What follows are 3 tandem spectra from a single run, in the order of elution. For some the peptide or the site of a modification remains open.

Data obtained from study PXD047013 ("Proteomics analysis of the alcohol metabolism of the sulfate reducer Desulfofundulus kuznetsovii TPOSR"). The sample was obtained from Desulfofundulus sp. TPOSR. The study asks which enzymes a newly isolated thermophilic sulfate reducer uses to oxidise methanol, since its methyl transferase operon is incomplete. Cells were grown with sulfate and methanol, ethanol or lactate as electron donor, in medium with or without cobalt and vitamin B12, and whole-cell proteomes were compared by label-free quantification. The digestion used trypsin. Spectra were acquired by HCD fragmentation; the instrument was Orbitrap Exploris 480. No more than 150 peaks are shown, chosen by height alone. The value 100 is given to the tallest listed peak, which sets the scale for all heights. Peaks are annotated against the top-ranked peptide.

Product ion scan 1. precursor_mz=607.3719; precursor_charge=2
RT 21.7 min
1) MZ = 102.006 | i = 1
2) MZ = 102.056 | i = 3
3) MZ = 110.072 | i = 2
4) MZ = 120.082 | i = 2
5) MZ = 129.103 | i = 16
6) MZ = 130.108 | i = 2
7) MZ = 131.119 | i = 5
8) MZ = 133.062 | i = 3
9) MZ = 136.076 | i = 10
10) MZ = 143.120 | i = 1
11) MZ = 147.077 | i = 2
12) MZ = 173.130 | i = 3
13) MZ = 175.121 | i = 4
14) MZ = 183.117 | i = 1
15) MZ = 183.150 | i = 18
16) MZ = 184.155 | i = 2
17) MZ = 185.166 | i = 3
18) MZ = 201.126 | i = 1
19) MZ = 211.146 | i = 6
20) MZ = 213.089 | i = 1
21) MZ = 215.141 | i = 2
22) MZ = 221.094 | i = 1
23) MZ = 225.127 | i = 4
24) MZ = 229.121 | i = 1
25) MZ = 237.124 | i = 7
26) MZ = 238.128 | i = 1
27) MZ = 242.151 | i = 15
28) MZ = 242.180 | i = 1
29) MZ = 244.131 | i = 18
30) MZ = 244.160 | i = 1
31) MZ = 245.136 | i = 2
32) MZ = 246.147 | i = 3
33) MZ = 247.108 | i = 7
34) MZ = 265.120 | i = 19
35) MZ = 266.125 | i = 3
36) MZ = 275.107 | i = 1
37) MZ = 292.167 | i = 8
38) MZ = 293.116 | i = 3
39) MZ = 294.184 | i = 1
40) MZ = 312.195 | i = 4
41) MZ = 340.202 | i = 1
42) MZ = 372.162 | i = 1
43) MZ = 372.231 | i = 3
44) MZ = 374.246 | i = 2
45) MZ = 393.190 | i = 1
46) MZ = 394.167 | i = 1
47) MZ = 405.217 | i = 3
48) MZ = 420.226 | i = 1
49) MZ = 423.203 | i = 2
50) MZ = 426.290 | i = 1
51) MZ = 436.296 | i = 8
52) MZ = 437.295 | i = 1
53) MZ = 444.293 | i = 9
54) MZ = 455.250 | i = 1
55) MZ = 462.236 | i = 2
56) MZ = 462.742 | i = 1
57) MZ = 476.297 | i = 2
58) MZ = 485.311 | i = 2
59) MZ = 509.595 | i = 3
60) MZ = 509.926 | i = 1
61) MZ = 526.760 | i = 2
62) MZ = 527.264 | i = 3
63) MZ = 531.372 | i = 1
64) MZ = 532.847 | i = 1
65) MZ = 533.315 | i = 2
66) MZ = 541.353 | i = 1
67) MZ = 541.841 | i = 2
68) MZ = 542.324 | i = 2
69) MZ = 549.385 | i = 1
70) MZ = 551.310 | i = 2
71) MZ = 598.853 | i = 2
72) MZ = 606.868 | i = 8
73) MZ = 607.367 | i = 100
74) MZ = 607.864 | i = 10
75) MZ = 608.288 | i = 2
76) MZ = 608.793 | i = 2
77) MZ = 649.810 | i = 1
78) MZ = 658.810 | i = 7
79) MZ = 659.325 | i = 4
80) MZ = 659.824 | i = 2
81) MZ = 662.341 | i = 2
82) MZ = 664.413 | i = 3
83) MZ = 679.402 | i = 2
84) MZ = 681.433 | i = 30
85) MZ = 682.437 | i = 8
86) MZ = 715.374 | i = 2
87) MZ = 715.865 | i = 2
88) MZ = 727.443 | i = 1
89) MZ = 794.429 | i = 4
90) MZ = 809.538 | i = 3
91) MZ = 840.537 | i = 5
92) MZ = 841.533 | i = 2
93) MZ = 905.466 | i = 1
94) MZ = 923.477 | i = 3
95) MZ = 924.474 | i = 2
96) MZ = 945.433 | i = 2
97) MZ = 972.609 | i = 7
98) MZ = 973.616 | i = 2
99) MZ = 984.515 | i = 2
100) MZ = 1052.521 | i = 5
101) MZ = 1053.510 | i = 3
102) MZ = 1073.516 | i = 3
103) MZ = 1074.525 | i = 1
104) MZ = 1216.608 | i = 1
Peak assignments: 133.062 -> y1; 246.147 -> y2; 374.246 -> y3; 681.433 -> y6; 809.538 -> y7; 972.609 -> y8; 242.151 -> b2; 405.217 -> b3; 533.315 -> b4; 541.353 -> b9²⁺; 229.121 -> y2-NH3; 664.413 -> y6-NH3; 542.324 -> y9-NH3²⁺; 225.127 -> b2-NH3; 476.297 -> b8-NH3²⁺; 598.853 -> precursor-NH3²⁺; 420.226 -> internal QYK; 436.296 -> internal KPPI; 549.385 -> internal PPIKL; 136.076 -> imm. Y; 437.295 -> internal KPPI iso1; 682.437 -> y6 iso1; 973.616 -> y8 iso1
Top hit: LQYKPPIKLN
Confidence: 0.99
Precursor error: +5.1 ppm | Intensity explained: 23% | Measured neutral mass: 1212.729 Da | Termini: one end was not made by the enzyme

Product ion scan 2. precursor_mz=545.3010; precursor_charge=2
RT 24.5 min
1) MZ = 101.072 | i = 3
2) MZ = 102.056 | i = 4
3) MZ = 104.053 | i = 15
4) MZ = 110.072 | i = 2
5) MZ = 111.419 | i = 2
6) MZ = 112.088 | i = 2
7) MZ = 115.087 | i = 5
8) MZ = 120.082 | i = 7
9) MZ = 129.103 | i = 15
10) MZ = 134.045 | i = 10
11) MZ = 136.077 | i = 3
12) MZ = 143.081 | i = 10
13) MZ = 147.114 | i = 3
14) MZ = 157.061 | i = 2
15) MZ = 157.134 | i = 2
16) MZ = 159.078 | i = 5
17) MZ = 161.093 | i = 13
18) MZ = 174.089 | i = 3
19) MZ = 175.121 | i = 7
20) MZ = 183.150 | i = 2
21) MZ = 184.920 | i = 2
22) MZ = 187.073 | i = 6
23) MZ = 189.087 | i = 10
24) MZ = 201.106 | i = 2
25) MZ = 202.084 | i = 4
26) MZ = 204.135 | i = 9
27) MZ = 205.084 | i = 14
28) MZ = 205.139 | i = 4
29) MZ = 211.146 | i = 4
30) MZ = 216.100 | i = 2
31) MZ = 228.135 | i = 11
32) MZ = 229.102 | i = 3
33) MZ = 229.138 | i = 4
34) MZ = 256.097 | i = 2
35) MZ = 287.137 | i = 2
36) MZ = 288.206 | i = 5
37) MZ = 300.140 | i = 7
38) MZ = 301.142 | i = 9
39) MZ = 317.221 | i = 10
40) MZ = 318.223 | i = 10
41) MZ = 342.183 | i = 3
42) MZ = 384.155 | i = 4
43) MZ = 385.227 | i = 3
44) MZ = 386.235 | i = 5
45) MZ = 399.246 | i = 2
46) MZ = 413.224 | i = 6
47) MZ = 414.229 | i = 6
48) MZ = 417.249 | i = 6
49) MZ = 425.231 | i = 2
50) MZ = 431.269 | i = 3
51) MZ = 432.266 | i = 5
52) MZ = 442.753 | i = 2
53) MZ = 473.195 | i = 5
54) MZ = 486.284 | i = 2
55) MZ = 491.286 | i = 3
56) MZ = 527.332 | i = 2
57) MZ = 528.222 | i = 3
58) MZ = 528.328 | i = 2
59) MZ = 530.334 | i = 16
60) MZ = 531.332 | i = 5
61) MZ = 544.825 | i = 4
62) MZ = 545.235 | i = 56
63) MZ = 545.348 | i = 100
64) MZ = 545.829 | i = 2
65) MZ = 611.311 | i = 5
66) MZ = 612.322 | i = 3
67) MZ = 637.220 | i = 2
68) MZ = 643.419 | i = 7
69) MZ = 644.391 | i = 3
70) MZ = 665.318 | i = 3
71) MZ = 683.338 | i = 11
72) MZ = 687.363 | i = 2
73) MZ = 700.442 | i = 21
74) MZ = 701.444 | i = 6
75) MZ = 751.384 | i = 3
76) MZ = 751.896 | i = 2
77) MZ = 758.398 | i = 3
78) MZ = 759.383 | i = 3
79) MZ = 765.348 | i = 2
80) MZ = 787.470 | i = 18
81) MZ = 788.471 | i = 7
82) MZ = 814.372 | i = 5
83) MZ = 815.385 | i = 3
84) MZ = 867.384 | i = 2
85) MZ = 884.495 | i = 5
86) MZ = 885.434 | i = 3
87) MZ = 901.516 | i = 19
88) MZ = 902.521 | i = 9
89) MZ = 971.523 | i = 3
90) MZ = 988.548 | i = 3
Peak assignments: 175.121 -> y1; 288.206 -> y2; 417.249 -> y3; 530.334 -> y4; 643.419 -> y5; 700.442 -> y6; 787.470 -> y7; 901.516 -> y8; 988.548 -> y9; 189.087 -> b2; 884.495 -> y8-NH3; 442.753 -> y8-NH3²⁺; 971.523 -> y9-NH3; 161.093 -> a2; 102.056 -> imm. E; 112.088 -> imm. R-NH3; 531.332 -> y4 iso1; 701.444 -> y6 iso1; 788.471 -> y7 iso1; 902.521 -> y8 iso1
Top hit: TSNSGLLELR
Confidence: 0.99
Precursor error: +4.5 ppm | Intensity explained: 26% | Measured neutral mass: 1088.587 Da | Termini: one end was not made by the enzyme

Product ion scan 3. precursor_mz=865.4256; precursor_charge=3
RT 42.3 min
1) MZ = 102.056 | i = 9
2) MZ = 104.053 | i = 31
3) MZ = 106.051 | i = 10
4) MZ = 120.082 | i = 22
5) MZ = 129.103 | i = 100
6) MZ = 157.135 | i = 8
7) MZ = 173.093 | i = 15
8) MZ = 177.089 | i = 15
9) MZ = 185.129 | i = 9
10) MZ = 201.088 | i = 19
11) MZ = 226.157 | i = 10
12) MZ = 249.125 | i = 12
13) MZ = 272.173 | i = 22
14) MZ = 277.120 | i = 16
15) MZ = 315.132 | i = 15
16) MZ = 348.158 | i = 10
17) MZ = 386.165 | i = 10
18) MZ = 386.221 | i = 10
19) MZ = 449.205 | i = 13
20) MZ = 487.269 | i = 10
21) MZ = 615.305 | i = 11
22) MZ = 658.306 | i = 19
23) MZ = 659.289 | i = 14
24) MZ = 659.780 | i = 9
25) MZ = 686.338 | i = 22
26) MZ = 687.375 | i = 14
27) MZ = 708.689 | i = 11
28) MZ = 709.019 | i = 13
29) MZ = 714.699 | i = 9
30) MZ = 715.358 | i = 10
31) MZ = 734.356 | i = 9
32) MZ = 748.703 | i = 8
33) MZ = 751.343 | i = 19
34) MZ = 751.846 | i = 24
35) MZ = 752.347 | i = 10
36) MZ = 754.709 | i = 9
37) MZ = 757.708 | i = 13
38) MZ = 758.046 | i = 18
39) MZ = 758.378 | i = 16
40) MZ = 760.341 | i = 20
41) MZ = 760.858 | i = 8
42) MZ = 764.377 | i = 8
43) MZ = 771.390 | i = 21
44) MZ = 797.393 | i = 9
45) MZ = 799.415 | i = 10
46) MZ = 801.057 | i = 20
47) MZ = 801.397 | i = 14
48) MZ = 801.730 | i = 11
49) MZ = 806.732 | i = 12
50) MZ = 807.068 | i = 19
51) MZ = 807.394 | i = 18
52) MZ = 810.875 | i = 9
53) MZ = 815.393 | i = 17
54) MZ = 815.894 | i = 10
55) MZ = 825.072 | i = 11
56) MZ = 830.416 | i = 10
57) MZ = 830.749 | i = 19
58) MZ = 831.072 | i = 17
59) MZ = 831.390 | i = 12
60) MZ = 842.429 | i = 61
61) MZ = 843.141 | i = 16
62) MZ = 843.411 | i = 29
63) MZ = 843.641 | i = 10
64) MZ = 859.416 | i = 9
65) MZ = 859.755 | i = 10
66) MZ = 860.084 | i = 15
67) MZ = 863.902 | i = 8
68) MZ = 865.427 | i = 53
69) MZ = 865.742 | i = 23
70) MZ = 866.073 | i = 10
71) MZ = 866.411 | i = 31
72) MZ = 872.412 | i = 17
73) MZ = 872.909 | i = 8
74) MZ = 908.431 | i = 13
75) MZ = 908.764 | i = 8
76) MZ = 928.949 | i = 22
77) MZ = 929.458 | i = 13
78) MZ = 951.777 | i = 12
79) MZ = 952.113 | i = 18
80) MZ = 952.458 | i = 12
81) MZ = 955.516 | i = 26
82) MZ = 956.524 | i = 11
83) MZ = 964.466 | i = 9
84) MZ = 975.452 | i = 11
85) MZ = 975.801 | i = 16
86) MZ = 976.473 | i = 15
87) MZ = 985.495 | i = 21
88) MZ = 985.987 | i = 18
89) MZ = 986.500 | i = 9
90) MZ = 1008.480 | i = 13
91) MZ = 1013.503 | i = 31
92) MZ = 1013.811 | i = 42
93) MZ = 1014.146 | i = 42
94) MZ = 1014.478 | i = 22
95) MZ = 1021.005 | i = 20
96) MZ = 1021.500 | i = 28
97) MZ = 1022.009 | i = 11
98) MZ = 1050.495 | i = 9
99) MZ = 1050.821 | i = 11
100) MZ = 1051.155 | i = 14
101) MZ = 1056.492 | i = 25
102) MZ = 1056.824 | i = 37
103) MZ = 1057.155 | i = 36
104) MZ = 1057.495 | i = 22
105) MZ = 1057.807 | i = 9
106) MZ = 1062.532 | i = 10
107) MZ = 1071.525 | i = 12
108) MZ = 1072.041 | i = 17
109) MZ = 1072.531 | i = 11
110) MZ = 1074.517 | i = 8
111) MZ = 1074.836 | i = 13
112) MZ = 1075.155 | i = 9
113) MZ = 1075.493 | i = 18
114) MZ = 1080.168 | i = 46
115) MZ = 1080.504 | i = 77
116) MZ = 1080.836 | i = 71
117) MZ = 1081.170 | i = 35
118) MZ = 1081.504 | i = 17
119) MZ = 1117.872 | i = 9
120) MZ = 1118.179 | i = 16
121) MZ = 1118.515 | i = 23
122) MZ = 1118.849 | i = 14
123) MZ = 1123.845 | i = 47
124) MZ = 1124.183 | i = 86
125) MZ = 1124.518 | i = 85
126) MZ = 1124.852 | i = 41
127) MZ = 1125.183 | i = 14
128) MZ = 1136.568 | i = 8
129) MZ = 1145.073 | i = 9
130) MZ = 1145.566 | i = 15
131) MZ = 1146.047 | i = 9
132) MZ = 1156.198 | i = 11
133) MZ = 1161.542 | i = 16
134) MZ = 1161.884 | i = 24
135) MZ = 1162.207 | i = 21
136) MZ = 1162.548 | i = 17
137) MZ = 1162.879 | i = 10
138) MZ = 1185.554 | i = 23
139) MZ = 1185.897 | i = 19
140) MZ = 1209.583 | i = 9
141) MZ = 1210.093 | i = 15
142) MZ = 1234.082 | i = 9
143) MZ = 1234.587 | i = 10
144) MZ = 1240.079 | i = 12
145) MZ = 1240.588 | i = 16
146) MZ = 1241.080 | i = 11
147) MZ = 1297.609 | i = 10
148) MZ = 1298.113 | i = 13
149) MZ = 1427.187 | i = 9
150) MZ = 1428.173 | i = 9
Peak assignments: no ion series assigned
Top hit: not identified
Measured neutral mass: 2593.255 Da